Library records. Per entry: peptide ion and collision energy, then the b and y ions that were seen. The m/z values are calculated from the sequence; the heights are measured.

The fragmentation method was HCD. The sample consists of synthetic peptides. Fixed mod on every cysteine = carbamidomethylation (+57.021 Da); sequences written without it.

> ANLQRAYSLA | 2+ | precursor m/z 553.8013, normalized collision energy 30
[
MZ:186.087 | intensity:480 | ann:b2+
MZ:203.139 | intensity:360 | ann:y2+
MZ:290.171 | intensity:70 | ann:y3+
MZ:299.171 | intensity:100 | ann:b3+
MZ:327.688 | intensity:30 | ann:b6++
MZ:409.219 | intensity:20 | ann:b7++
MZ:427.230 | intensity:30 | ann:b4+
MZ:452.735 | intensity:120 | ann:b8++
MZ:453.234 | intensity:70 | ann:y4+
MZ:583.331 | intensity:120 | ann:b5+
MZ:654.368 | intensity:220 | ann:b6+
MZ:680.373 | intensity:210 | ann:y6+
MZ:808.431 | intensity:330 | ann:y7+
MZ:817.432 | intensity:420 | ann:b7+
MZ:904.464 | intensity:999 | ann:b8+
MZ:921.515 | intensity:320 | ann:y8+
MZ:1017.548 | intensity:100 | ann:b9+
MZ:1035.558 | intensity:30 | ann:y9+
]

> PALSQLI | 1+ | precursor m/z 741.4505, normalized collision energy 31
[
MZ:132.102 | intensity:110 | ann:y1+
MZ:169.097 | intensity:969 | ann:b2+
MZ:245.186 | intensity:170 | ann:y2+
MZ:282.181 | intensity:929 | ann:b3+
MZ:369.213 | intensity:470 | ann:b4+
MZ:373.245 | intensity:80 | ann:y3+
MZ:460.277 | intensity:60 | ann:y4+
MZ:497.272 | intensity:999 | ann:b5+
MZ:573.361 | intensity:50 | ann:y5+
MZ:610.356 | intensity:679 | ann:b6+
]

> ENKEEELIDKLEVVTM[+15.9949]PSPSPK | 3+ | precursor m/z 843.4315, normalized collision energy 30
[
MZ:147.113 | intensity:147 | ann:y1+
MZ:244.093 | intensity:59 | ann:b2+
MZ:244.166 | intensity:411 | ann:y2+
MZ:372.188 | intensity:59 | ann:b3+
MZ:428.250 | intensity:294 | ann:y4+
MZ:501.230 | intensity:235 | ann:b4+
MZ:612.335 | intensity:999 | ann:y6+
MZ:671.348 | intensity:88 | ann:b11++
MZ:714.892 | intensity:206 | ann:y13++
MZ:735.870 | intensity:264 | ann:b12++
MZ:759.371 | intensity:411 | ann:y7+
MZ:785.404 | intensity:264 | ann:b13++
MZ:834.938 | intensity:323 | ann:b14++
MZ:860.418 | intensity:793 | ann:y8+
MZ:872.400 | intensity:206 | ann:b7+
MZ:950.011 | intensity:176 | ann:y17++
MZ:959.487 | intensity:705 | ann:y9+
MZ:985.484 | intensity:176 | ann:b8+
MZ:1014.532 | intensity:88 | ann:y18++
MZ:1058.555 | intensity:529 | ann:y10+
MZ:1079.053 | intensity:382 | ann:y19++
MZ:1100.511 | intensity:176 | ann:b9+
MZ:1187.598 | intensity:470 | ann:y11+
MZ:1300.682 | intensity:176 | ann:y12+
]

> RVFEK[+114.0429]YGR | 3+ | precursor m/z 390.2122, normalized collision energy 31
[
MZ:175.119 | intensity:130 | ann:y1+
MZ:198.106 | intensity:20 | ann:y3++
MZ:232.140 | intensity:430 | ann:y2+
MZ:256.177 | intensity:170 | ann:b2+
MZ:395.204 | intensity:999 | ann:y3+
MZ:403.245 | intensity:250 | ann:b3+
MZ:532.288 | intensity:310 | ann:b4+
MZ:637.342 | intensity:70 | ann:y4+
MZ:766.384 | intensity:20 | ann:y5+
MZ:774.426 | intensity:10 | ann:b5+
]

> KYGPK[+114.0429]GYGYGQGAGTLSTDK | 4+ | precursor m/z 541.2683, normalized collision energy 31
[
MZ:147.113 | intensity:180 | ann:y1+
MZ:262.140 | intensity:170 | ann:y2+
MZ:282.155 | intensity:80 | ann:y5++
MZ:292.166 | intensity:160 | ann:b2+
MZ:344.692 | intensity:80 | ann:b5++
MZ:349.187 | intensity:90 | ann:b3+
MZ:361.190 | intensity:30 | ann:y7++
MZ:363.187 | intensity:210 | ann:y3+
MZ:438.547 | intensity:60 | ann:b11+++
MZ:450.219 | intensity:859 | ann:y4+
MZ:454.735 | intensity:70 | ann:b7++
MZ:457.554 | intensity:80 | ann:b12+++
MZ:500.241 | intensity:130 | ann:b14+++
MZ:563.304 | intensity:599 | ann:y5+
MZ:564.777 | intensity:140 | ann:b9++
MZ:593.288 | intensity:200 | ann:b10++
MZ:657.317 | intensity:100 | ann:b11++
MZ:664.351 | intensity:170 | ann:y6+
MZ:685.828 | intensity:579 | ann:b12++
MZ:688.378 | intensity:130 | ann:b5+
MZ:721.373 | intensity:999 | ann:y7+
MZ:745.399 | intensity:120 | ann:b6+
MZ:749.857 | intensity:70 | ann:b14++
MZ:792.410 | intensity:120 | ann:y8+
MZ:800.381 | intensity:80 | ann:b15++
MZ:849.431 | intensity:210 | ann:y9+
MZ:908.462 | intensity:100 | ann:b7+
MZ:965.484 | intensity:70 | ann:b8+
MZ:1128.547 | intensity:70 | ann:b9+
]

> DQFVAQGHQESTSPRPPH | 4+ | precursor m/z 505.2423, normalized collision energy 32
[
MZ:156.077 | intensity:999 | ann:y1+
MZ:244.093 | intensity:410 | ann:b2+
MZ:253.130 | intensity:30 | ann:y2+
MZ:302.172 | intensity:50 | ann:y5++
MZ:345.688 | intensity:20 | ann:y6++
MZ:350.182 | intensity:70 | ann:y3+
MZ:379.188 | intensity:20 | ann:y10+++
MZ:391.161 | intensity:80 | ann:b3+
MZ:396.212 | intensity:20 | ann:y7++
MZ:424.874 | intensity:20 | ann:y11+++
MZ:439.728 | intensity:30 | ann:y8++
MZ:443.881 | intensity:50 | ann:y12+++
MZ:486.568 | intensity:70 | ann:y13+++
MZ:490.230 | intensity:60 | ann:b4+
MZ:504.249 | intensity:50 | ann:y9++
MZ:510.247 | intensity:340 | ann:y14+++
MZ:543.269 | intensity:220 | ann:y15+++
MZ:568.278 | intensity:50 | ann:y10++
MZ:592.292 | intensity:80 | ann:y16+++
MZ:603.336 | intensity:200 | ann:y5+
MZ:636.808 | intensity:100 | ann:y11++
MZ:665.318 | intensity:180 | ann:y12++
MZ:690.368 | intensity:80 | ann:y6+
MZ:729.348 | intensity:50 | ann:y13++
MZ:764.866 | intensity:360 | ann:y14++
MZ:791.416 | intensity:50 | ann:y7+
MZ:814.400 | intensity:70 | ann:y15++
MZ:878.448 | intensity:50 | ann:y8+
MZ:1007.490 | intensity:50 | ann:y9+
MZ:1135.549 | intensity:30 | ann:y10+
]

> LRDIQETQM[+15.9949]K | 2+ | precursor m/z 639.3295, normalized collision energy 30
[
MZ:147.113 | intensity:428 | ann:y1+
MZ:294.148 | intensity:571 | ann:y2+
MZ:385.219 | intensity:143 | ann:b3+
MZ:498.303 | intensity:143 | ann:b4+
MZ:523.254 | intensity:285 | ann:y4+
MZ:626.362 | intensity:428 | ann:b5+
MZ:755.405 | intensity:714 | ann:b6+
MZ:856.452 | intensity:571 | ann:b7+
MZ:984.511 | intensity:999 | ann:b8+
MZ:1131.546 | intensity:285 | ann:b9+
]

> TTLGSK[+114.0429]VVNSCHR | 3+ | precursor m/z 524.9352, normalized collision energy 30
[
MZ:203.103 | intensity:380 | ann:b2+
MZ:280.124 | intensity:20 | ann:y4++
MZ:312.178 | intensity:70 | ann:y2+
MZ:337.145 | intensity:50 | ann:y5++
MZ:386.680 | intensity:50 | ann:y6++
MZ:436.214 | intensity:20 | ann:y7++
MZ:472.209 | intensity:80 | ann:y3+
MZ:557.283 | intensity:120 | ann:y8++
MZ:559.241 | intensity:220 | ann:y4+
MZ:600.799 | intensity:240 | ann:y9++
MZ:629.309 | intensity:959 | ann:y10++
MZ:673.283 | intensity:519 | ann:y5+
MZ:685.852 | intensity:999 | ann:y11++
MZ:702.378 | intensity:20 | ann:b6+
MZ:736.375 | intensity:110 | ann:y12++
MZ:772.352 | intensity:410 | ann:y6+
MZ:801.446 | intensity:40 | ann:b7+
MZ:871.420 | intensity:220 | ann:y7+
]

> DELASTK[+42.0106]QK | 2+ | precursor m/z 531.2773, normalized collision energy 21
[
MZ:147.113 | intensity:220 | ann:y1+
MZ:245.077 | intensity:869 | ann:b2+
MZ:275.171 | intensity:50 | ann:y2+
MZ:358.161 | intensity:579 | ann:b3+
MZ:409.243 | intensity:340 | ann:y7++
MZ:429.198 | intensity:330 | ann:b4+
MZ:445.277 | intensity:60 | ann:y3+
MZ:516.230 | intensity:50 | ann:b5+
MZ:546.325 | intensity:140 | ann:y4+
MZ:633.357 | intensity:849 | ann:y5+
MZ:704.394 | intensity:999 | ann:y6+
MZ:787.383 | intensity:20 | ann:b7+
MZ:817.478 | intensity:450 | ann:y7+
]

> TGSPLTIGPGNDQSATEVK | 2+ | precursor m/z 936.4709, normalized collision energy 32
[
MZ:147.113 | intensity:50 | ann:y1+
MZ:159.076 | intensity:40 | ann:b2+
MZ:246.108 | intensity:70 | ann:b3+
MZ:246.181 | intensity:90 | ann:y2+
MZ:343.161 | intensity:60 | ann:b4+
MZ:456.245 | intensity:100 | ann:b5+
MZ:476.271 | intensity:70 | ann:y4+
MZ:547.309 | intensity:50 | ann:y5+
MZ:557.293 | intensity:90 | ann:b6+
MZ:601.786 | intensity:60 | ann:y12++
MZ:634.341 | intensity:160 | ann:y6+
MZ:762.399 | intensity:120 | ann:y7+
MZ:813.920 | intensity:70 | ann:y16++
MZ:877.426 | intensity:40 | ann:y8+
MZ:1048.491 | intensity:50 | ann:y10+
MZ:1145.543 | intensity:470 | ann:y11+
MZ:1202.565 | intensity:999 | ann:y12+
MZ:1315.649 | intensity:230 | ann:y13+
MZ:1416.697 | intensity:170 | ann:y14+
]

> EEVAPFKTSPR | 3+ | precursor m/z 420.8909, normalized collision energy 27
[
MZ:259.092 | intensity:20 | ann:b2+
MZ:272.172 | intensity:30 | ann:y2+
MZ:294.677 | intensity:40 | ann:y5++
MZ:359.204 | intensity:60 | ann:y3+
MZ:368.211 | intensity:70 | ann:y6++
MZ:416.737 | intensity:999 | ann:y7++
MZ:452.256 | intensity:649 | ann:y8++
MZ:460.251 | intensity:200 | ann:y4+
MZ:501.790 | intensity:170 | ann:y9++
MZ:566.311 | intensity:30 | ann:y10++
MZ:588.346 | intensity:170 | ann:y5+
MZ:735.415 | intensity:110 | ann:y6+
MZ:832.468 | intensity:50 | ann:y7+
]

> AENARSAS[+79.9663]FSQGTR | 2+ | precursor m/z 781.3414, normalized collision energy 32
[
MZ:175.119 | intensity:460 | ann:y1+
MZ:201.087 | intensity:190 | ann:b2+
MZ:276.167 | intensity:100 | ann:y2+
MZ:315.130 | intensity:290 | ann:b3+
MZ:333.188 | intensity:320 | ann:y3+
MZ:386.167 | intensity:100 | ann:b4+
MZ:461.247 | intensity:260 | ann:y4+
MZ:542.268 | intensity:430 | ann:b5+
MZ:548.279 | intensity:360 | ann:y5+
MZ:624.280 | intensity:130 | ann:y11++
MZ:629.300 | intensity:180 | ann:b6+
MZ:681.302 | intensity:180 | ann:y12++
MZ:695.347 | intensity:999 | ann:y6+
MZ:700.337 | intensity:260 | ann:b7+
MZ:862.345 | intensity:100 | ann:y7+
MZ:1020.415 | intensity:110 | ann:y9+
]

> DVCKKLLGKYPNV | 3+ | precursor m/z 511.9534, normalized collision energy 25
[
MZ:118.086 | intensity:170 | ann:y1+
MZ:215.103 | intensity:240 | ann:b2+
MZ:232.129 | intensity:60 | ann:y2+
MZ:329.182 | intensity:240 | ann:y3+
MZ:372.707 | intensity:260 | ann:b6++
MZ:375.133 | intensity:60 | ann:b3+
MZ:395.727 | intensity:80 | ann:y7++
MZ:429.249 | intensity:220 | ann:b7++
MZ:452.269 | intensity:70 | ann:y8++
MZ:492.245 | intensity:70 | ann:y4+
MZ:516.316 | intensity:90 | ann:y9++
MZ:521.807 | intensity:70 | ann:b9++
MZ:580.364 | intensity:140 | ann:y10++
MZ:603.339 | intensity:260 | ann:b10++
MZ:631.323 | intensity:130 | ann:b5+
MZ:651.866 | intensity:250 | ann:b11++
MZ:660.379 | intensity:999 | ann:y11++
MZ:677.362 | intensity:500 | ann:y6+
MZ:708.887 | intensity:519 | ann:b12++
MZ:744.407 | intensity:100 | ann:b6+
MZ:790.446 | intensity:200 | ann:y7+
MZ:903.530 | intensity:30 | ann:y8+
]